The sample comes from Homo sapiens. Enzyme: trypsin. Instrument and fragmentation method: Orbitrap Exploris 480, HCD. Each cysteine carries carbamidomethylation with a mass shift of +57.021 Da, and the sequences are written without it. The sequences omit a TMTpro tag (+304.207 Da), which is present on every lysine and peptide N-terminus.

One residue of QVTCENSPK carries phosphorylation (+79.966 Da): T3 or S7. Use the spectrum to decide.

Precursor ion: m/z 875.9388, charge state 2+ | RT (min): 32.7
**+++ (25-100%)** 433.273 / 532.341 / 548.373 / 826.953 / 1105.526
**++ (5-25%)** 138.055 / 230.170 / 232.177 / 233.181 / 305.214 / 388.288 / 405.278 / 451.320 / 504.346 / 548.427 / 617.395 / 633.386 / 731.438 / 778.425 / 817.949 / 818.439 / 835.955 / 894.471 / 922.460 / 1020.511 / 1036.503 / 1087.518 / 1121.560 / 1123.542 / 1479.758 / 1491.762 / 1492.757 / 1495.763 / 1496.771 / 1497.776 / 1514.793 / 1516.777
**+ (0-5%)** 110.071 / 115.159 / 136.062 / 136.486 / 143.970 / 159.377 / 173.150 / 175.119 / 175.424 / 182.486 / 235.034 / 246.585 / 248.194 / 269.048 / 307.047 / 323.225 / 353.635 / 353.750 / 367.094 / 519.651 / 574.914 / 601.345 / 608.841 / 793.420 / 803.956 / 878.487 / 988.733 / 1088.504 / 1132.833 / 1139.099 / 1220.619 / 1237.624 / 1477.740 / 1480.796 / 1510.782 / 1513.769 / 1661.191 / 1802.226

Localization to S7 is in line with b3 at 633.386, b5 at 922.460 and b6 at 1036.503; localization to T3 is not. The modification sits at S7, so the peptide is QVTCENS(+79.97)PK.

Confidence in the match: high
Fragment matches: y1 451.320, y2 548.373, b1 433.273, b2 532.341, b3 633.386, b4 793.420, b5 922.460, b6 1036.503, y3-98 617.395, y4-98 731.438, y6-98 1020.511, y7-98 1121.560, y8-98 1220.619, b7-98 1105.526, a1 405.278, a2 504.346, a5 894.471, p-98^2 826.953, cleaved tag 305.214